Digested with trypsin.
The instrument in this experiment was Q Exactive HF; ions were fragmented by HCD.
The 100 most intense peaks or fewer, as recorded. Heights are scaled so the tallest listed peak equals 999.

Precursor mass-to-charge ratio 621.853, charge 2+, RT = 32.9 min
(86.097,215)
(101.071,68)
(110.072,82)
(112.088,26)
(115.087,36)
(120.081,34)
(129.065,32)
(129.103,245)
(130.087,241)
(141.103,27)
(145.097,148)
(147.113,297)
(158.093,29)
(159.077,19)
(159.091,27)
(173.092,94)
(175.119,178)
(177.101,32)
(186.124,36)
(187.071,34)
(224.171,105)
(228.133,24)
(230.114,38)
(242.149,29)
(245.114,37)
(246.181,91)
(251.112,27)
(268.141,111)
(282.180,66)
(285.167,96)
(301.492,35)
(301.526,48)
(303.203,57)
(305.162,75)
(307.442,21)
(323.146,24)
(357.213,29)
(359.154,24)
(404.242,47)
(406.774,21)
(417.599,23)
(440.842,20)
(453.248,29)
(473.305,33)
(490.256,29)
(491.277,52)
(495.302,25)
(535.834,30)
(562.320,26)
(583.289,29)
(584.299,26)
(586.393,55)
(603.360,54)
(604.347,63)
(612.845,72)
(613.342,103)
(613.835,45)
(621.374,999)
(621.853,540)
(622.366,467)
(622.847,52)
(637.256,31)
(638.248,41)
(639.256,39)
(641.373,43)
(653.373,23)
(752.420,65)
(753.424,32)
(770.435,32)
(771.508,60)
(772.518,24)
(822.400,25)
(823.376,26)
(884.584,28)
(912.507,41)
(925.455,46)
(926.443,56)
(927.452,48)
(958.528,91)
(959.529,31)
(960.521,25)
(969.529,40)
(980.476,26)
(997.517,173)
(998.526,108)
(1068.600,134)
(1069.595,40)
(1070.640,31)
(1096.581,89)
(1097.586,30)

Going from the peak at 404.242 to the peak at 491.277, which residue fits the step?
The spacing comes out at 87.035. That corresponds to serine (S), residue mass 87.032.

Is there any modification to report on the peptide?
None.

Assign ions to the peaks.
147.113 y1
246.181 y2
303.203 y3
404.242 y4
491.277 y5
562.320 y6
958.528 y9
285.167 b2
495.302 b4
752.420 b6
997.517 b9
1096.581 b10
129.103 y1-H2O
130.087 y1-NH3
268.141 b2-NH3
490.256 b9-H2O++
101.071 a1
969.529 a9
612.845 precursor-H2O++
613.342 precursor-NH3++
621.853 precursor++
159.077 internal-AS
86.097 Imm-L/I
112.088 Imm-R-NH3
159.091 Imm-W
753.424 b6 isotope
959.529 y9 isotope
998.526 b9 isotope
1097.586 b10 isotope

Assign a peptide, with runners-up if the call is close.
1. QRPLWASTGVK [99%]

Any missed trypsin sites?
No missed cleavages.

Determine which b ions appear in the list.
b2, b4, b6, b9 and b10.

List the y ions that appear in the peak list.
y1, y2, y3, y4, y5, y6 and y9.

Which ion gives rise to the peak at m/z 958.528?
The ion at m/z 958.528 is y9, corresponding to the last 9 residues (PLWASTGVK), charge 1+.